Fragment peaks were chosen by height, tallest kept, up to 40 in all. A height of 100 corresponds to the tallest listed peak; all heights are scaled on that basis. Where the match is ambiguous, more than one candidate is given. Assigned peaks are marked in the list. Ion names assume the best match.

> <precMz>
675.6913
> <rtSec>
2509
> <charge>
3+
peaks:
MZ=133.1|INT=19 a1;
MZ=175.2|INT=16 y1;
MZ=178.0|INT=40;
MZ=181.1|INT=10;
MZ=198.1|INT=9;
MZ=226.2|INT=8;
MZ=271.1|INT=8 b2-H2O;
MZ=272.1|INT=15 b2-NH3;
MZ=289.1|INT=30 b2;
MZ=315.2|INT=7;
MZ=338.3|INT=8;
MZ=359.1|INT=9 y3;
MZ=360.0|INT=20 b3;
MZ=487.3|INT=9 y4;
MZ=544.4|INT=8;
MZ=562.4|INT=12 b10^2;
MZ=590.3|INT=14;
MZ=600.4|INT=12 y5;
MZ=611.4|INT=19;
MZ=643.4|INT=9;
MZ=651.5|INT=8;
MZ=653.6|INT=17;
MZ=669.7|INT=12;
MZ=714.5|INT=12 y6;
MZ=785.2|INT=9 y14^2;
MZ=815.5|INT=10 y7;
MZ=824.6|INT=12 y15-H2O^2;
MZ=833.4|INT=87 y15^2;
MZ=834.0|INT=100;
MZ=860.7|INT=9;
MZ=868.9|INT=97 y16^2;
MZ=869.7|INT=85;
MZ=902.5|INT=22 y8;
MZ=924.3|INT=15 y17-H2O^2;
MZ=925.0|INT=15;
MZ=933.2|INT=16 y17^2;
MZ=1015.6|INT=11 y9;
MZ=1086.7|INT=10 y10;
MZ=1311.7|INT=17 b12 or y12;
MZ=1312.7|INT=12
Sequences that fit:
1. C[Carbamidomethyl]QAPTRPQALSTNLQLAR (near certain, 99%)
Formula: C84H145N29O27S; Calculated mass: 2024.0585 Da; Matched intensity: 55%; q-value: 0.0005; Taxon: Homo sapiens; Precursor neutral mass: 2024.052 Da; Residues the ladder does not order: T5-Q8, L16-A17

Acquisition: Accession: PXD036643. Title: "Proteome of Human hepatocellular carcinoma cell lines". Species of origin: Homo sapiens. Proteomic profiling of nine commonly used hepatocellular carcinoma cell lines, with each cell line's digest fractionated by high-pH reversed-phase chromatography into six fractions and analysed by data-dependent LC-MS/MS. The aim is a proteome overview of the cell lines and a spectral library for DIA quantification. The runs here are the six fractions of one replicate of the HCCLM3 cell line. Conditions of this sample: run type: fraction series; strain: HCCLM3; material: cultured cells; health: hepatocellular carcinoma; medium: DMEM with 10% fetal bovine serum; extract: whole-cell lysate tryptic peptides, high-pH reversed-phase fractionated; fraction: 6. Digestion: trypsin. Precursors were fragmented using HCD; instrument: Q Exactive HF. MS2 resolution: low (0.5 m/z tolerance).